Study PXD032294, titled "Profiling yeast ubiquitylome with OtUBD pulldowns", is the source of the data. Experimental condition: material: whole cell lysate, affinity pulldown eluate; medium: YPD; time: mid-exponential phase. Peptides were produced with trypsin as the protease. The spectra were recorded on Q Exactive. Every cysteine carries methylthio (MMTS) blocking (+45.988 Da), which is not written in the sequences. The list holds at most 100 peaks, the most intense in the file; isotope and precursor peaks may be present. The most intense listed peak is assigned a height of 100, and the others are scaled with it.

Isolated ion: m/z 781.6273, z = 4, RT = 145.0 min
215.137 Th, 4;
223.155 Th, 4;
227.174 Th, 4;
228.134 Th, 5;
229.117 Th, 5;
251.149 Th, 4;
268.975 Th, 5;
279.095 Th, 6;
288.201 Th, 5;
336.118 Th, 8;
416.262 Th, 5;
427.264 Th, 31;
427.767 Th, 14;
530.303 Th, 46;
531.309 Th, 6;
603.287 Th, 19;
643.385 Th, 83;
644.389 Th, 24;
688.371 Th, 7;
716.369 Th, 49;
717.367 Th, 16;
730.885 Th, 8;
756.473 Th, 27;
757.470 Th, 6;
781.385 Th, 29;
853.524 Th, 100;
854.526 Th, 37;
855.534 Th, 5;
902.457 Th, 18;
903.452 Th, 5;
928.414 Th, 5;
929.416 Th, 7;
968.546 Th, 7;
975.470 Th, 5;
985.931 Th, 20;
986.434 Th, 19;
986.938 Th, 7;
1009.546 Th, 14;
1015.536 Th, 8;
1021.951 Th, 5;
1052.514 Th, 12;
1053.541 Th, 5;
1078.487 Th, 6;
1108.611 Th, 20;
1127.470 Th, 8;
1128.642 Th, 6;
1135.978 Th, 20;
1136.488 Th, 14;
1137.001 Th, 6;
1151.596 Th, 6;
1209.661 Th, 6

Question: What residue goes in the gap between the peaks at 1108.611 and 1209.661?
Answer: The match is threonine (T): gap 101.050, residue mass 101.048.

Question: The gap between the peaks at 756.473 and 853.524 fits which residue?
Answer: Spacing 97.051 -> proline (P), residue mass 97.053.

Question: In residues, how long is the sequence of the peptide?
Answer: Residues: 27.

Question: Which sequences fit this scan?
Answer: RPYGELPPVVTHNMCDDANDPILNQIR (confidence 99%)

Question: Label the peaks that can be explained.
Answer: int. IL = 227.17 | int. LN = 228.13 | y2 = 288.20 | y3 = 416.26 | y7++ = 427.26 | y7++ M+1 = 427.77 | y4 = 530.30 | y4 M+1 = 531.31 | b5 = 603.29 | y5 = 643.39 | y5 M+1 = 644.39 | a6 = 688.37 | b6 = 716.37 | b6 M+1 = 717.37 | b13++ = 730.89 | y6 = 756.47 | y6 M+1 = 757.47 | y7 = 853.52 | y7 M+1 = 854.53 | y7 M+2 = 855.53 | b16++ = 928.41 | y8 = 968.55 | b17++ = 985.93 | b17++ M+1 = 986.43 | b17++ M+2 = 986.94 | b9 = 1009.55 | b10 = 1108.61 | b20-NH3++ = 1127.47 | b20++ = 1135.98 | b20++ M+1 = 1136.49 | b11 = 1209.66

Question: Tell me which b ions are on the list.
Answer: b5, b6, b9, b10, b11, b13, b16, b17 and b20.